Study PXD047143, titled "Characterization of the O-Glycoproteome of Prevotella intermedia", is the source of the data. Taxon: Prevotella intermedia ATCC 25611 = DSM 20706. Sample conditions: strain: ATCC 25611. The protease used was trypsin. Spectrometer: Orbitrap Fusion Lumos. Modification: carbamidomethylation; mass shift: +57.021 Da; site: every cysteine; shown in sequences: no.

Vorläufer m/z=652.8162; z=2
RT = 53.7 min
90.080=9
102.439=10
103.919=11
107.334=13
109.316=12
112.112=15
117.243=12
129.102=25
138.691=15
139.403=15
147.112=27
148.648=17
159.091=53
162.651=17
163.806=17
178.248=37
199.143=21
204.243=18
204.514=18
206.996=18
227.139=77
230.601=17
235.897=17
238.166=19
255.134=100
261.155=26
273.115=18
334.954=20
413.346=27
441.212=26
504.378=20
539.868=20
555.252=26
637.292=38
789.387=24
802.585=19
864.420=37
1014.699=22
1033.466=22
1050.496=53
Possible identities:
* [Delta:H(2)C(2)]-IDWNINDFNK (confidence 85%)
* anything else (confidence 15%)
Modifications: an acetaldehyde adduct on the N-terminus; Calculated mass: 1303.6197 Da; Precursor error: -1.4 ppm; Share of listed intensity explained: 52%; Measured neutral mass: 1303.618 Da
Peak assignments:
147.11	y1
261.16	y2
637.29	y5
864.42	y7
1050.50	y8
255.13	b2
441.21	b3
555.25	b4
129.10	y1-18
1033.47	y8-17
112.11	a1
227.14	a2
159.09	imm. W